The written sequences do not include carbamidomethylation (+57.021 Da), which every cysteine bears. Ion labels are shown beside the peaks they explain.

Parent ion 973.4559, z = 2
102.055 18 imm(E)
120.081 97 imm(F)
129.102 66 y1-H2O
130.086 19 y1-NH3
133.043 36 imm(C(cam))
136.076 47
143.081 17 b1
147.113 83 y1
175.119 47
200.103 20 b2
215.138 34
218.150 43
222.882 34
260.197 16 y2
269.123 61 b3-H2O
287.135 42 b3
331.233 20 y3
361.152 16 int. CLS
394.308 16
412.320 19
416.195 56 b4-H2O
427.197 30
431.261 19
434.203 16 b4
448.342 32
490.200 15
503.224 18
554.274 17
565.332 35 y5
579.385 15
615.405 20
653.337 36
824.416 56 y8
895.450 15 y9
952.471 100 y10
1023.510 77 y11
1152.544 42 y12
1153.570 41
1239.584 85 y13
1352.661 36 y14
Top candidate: (carb)-VGSFCLSEAGAGSDSFALK
Match probability: 0.99
PTMs: carbamylation on the N-terminus | Elemental formula: C83H128N22O30S | Monoisotopic mass: 1944.8887 Da | Error: +4.4 ppm | Bond coverage: 15 of 18 | From protein: Short/branched chain specific acyl-CoA dehydrogenase, mitochondrial (ACADSB, P45954) | Species: Homo sapiens | Measured neutral mass: 1944.897 Da | Residues whose order the peaks leave open: G12-D14, S15-F16

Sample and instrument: The sample was taken from Homo sapiens. Recorded for this sample: material: liver tissue; method: LC-MS/MS, Q Exactive HF. Digested with trypsin. The peptide ions were fragmented by HCD.